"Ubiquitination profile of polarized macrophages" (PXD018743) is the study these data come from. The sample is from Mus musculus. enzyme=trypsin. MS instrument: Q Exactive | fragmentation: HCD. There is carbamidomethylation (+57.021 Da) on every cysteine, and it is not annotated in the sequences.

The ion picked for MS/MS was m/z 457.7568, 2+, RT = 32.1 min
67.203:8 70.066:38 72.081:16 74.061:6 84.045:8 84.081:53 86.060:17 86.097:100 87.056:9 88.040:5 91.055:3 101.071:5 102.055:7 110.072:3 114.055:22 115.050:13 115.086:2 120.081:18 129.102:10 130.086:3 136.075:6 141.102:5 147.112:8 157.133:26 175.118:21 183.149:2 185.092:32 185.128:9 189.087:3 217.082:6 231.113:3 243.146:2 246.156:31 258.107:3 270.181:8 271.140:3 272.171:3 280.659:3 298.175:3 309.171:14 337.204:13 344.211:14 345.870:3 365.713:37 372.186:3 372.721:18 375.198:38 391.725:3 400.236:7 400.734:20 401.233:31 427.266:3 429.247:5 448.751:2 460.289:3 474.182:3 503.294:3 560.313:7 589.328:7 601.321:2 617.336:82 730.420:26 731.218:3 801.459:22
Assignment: [Acetyl]-AALK[GG]EAR, probability 0.99
Modified residues: acetylation on the N-terminus and a diglycine remnant of ubiquitin on K4 | Chemical formula: C38H67N13O13 | Theoretical neutral mass: 913.4981 Da | Precursor error: +1.0 ppm | Explained intensity: 61% | Protein match: RNA polymerase II elongation factor ELL (Ell, O08856) | Position in protein: 2-8 | Species: Mus musculus | Order not shown by the fragments: none
Matched peaks:
86.097  immonium L/I
617.336  y4
375.198  y3
365.713  y5²⁺
185.092  b2
401.233  y6²⁺
246.156  y2
730.420  y5
157.133  internal AL-CO
801.459  y6
114.055  b1
175.118  y1
86.060  a1
309.171  y4²⁺
185.128  internal AL
270.181  a3
84.045  immonium E-H2O
102.055  immonium E
372.186  internal K[GG]E
427.266  internal ALK[GG]
298.175  b3
448.751  prec-H2O²⁺